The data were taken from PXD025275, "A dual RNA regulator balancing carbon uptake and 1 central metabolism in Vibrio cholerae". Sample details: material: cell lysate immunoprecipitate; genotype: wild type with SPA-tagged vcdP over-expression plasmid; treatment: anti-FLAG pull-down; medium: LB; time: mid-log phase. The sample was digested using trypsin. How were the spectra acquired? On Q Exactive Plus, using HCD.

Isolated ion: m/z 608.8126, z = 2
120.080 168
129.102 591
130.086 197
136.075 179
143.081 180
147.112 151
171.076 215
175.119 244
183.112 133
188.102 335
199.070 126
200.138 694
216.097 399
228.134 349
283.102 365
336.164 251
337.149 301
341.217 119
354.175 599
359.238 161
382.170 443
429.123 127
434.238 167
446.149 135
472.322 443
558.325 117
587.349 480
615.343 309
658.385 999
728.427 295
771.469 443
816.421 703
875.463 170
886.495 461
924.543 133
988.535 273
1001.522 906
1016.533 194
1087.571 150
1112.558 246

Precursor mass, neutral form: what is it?
Take the m/z, subtract 1.00728, multiply what remains by 2, and you get 1215.611 Da.

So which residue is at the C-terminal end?
Residue: arginine (R).

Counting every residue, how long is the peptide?
Its length is 11 residues.

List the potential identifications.
NTDDLADIALR [firm]

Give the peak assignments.
175.119 [y1]; 188.102 [a2]; 199.070 [b2-17]; 216.097 [b2]; 359.238 [y3]; 429.123 [b4-17]; 446.149 [b4]; 472.322 [y4]; 587.349 [y5]; 658.385 [y6]; 771.469 [y7]; 886.495 [y8]; 1001.522 [y9]